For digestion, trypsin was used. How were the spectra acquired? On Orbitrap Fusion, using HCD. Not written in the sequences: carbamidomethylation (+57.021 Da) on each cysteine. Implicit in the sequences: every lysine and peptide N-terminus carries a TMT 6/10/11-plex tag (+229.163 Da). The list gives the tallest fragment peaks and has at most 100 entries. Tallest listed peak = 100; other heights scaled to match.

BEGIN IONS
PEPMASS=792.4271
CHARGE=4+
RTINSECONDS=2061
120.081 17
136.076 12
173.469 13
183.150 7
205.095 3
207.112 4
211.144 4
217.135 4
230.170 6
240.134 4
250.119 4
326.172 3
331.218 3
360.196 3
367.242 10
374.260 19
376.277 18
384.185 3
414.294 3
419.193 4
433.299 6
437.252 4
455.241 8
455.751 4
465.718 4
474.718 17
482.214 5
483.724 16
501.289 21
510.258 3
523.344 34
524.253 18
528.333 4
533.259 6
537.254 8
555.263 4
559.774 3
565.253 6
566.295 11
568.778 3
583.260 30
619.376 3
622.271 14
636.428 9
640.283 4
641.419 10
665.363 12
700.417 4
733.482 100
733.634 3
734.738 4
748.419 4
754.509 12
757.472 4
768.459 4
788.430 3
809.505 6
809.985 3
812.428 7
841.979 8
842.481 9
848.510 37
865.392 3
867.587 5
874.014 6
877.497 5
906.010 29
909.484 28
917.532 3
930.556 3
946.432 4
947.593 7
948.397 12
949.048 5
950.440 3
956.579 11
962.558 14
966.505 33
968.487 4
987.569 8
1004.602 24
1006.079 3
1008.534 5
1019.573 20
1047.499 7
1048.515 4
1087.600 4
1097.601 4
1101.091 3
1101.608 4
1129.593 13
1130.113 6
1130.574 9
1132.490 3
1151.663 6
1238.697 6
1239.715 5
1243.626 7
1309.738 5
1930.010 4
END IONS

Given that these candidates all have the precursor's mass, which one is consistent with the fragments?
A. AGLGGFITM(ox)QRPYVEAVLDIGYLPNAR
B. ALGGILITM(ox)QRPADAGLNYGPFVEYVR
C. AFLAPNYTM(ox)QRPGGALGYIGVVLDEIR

Answer: B

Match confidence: 0.99
Identified fragments:
m/z 437.25: y3+ +YVR
m/z 566.30: y4+ +E
m/z 665.36: y5+ +V
m/z 812.43: y6+ +F
m/z 909.48: y7+ +P
m/z 455.24: y7++
m/z 966.51: y8+ +G
m/z 1243.63: y10+ +NY
m/z 414.29: b2+ +AL
m/z 528.33: b4+ +GG
m/z 641.42: b5+ +I
m/z 754.51: b6+ +L
m/z 867.59: b7+ +I
m/z 700.42: b11++
m/z 841.98: b14++ +PAD
m/z 877.50: b15++ +A
m/z 906.01: b16++ +G
m/z 962.56: b17++ +L
m/z 1019.57: b18++ +N
m/z 1101.09: b19++ +Y
m/z 120.08: Imm-F
m/z 136.08: Imm-Y
m/z 230.17: cleaved tag
m/z 842.48: b14++ isotope